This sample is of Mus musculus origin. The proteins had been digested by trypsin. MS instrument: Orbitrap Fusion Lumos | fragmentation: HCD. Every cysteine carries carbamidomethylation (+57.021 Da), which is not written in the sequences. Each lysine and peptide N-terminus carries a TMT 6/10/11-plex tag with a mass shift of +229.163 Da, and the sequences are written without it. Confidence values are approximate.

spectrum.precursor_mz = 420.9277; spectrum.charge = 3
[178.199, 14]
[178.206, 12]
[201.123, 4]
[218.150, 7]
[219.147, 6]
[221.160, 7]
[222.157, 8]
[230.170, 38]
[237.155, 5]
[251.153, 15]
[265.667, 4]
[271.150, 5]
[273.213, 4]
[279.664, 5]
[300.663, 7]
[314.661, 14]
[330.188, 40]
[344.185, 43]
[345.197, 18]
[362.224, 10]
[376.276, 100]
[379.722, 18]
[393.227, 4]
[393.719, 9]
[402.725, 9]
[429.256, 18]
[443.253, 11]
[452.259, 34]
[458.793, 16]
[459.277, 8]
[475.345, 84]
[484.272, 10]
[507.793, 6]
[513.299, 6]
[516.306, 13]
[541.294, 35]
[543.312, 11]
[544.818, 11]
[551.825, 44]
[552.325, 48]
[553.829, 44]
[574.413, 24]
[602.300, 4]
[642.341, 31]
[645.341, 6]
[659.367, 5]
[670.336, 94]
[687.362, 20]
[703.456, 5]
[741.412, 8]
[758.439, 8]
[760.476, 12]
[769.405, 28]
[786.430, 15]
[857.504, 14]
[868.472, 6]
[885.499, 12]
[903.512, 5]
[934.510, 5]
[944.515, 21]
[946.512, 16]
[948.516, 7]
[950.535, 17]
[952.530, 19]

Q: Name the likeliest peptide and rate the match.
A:
  DRGEVVK (high, 99%)

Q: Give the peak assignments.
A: intact tag at 230.170, b2++ at 251.153, b3-NH3++ at 271.150, b3++ at 279.664, b4++ at 344.185, b1+ at 345.197, y1+ at 376.276, b5++ at 393.719, b6++ at 443.253, y6++ at 458.793, y2+ at 475.345, b2-NH3+ at 484.272, b3-NH3+ at 541.294, y3+ at 574.413, a4+ at 659.367, b4-NH3+ at 670.336, b4+ at 687.362, y4+ at 703.456, a5+ at 758.439, y5+ at 760.476, b5-NH3+ at 769.405, b5+ at 786.430, a6+ at 857.504, b6-NH3+ at 868.472, b6+ at 885.499

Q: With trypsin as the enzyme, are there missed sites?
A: 1 missed: after R2.

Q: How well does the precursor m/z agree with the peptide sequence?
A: The mass error is +0.7 ppm, as the calculated m/z is 420.9274.

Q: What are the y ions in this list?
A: y1, y2, y3, y4, y5 and y6.

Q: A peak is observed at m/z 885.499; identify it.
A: That peak, m/z 885.499, is b6+: the first 6 residues (DRGEVV), charge 1+.